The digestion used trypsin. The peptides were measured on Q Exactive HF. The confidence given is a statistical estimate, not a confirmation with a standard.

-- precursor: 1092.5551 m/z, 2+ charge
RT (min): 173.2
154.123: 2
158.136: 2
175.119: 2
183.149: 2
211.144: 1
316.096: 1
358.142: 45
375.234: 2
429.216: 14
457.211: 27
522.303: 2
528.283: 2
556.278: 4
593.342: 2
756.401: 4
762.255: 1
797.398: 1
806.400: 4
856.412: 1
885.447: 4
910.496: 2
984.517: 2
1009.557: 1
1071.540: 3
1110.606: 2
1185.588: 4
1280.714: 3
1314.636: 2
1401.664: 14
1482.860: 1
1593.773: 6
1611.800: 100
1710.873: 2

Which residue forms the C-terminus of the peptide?
Arginine, R.

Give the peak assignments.
y1 +R (175.119), y3 +TV (375.234), y4 +F (522.303), y5 +A (593.342), y6 +Y (756.401), y7 +E (885.447), y8 +V (984.517), y9 +S (1071.540), y10 +N (1185.588), y11 +E (1314.636), y12 +S (1401.664), y14 +PI (1611.800), y14^2 (806.400), y15 +V (1710.873), y14-H2O (1593.773), y14-H2O^2 (797.398), b3-NH3 (358.142), b4-NH3 (457.211), b5-NH3 (556.278), int(PI-CO) (183.149), int(PI) (211.144)

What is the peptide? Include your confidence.
QVM[Oxidation]VVPISENSVEYAFTVR
Confidence: very strong

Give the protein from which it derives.
threonine--tRNA ligase (CHLRE_06g273300v5, A0A2K3DNH7), residues 582 to 600.

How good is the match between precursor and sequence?
The expected m/z is 1092.5539, making the error +1.1 ppm.